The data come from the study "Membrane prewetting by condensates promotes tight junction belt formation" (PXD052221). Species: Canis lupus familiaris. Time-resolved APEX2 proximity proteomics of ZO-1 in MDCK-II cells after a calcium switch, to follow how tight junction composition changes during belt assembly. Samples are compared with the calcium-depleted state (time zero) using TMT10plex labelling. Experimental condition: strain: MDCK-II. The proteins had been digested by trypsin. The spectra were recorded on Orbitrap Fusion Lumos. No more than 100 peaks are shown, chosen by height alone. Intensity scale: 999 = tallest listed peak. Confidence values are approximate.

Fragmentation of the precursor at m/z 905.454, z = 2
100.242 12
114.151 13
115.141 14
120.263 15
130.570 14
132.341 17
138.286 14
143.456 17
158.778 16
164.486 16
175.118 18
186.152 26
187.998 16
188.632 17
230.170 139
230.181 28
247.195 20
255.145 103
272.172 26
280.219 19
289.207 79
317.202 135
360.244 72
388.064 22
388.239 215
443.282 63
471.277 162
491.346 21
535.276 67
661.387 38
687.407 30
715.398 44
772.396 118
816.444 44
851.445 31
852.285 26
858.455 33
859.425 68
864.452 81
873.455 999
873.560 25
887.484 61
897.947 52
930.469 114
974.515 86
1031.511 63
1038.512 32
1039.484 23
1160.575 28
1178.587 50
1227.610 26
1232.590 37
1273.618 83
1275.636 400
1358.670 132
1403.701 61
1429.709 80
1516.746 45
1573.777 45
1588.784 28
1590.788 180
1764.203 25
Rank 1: [+229.1629]-SAM[+15.9949]PFTASPASSSAPR
Est. probability: 0.99
Other possibilities: n/a
Molecular formula: C74[13C]4H125N20[15N]O26S
Calculated mass: 1808.8930 Da
Share of listed intensity explained: 74%
Cleavages seen: 10 of 15
Order not fixed by the main ion series: P9-A14
Explained peaks: 873.455 = p-CH4SO^2+; 1275.636 = y13; 388.239 = b2; 471.277 = b3-CH4SO; 230.170 = tag ion; 317.202 = b1; 1358.670 = y14-CH4SO; 772.396 = y8; 930.469 = y10; 255.145 = y2-NH3; 974.515 = b8-CH4SO; 1429.709 = y15-CH4SO; 289.207 = a1; 360.244 = a2; 859.425 = y9; 535.276 = b3; 1031.511 = y11; 887.484 = b7-CH4SO; 1403.701 = b13-CH4SO; 1178.587 = y12; 816.444 = b6-CH4SO; 715.398 = b5-CH4SO; 1038.512 = b8; 1160.575 = y12-H2O; 272.172 = y2; 175.118 = y1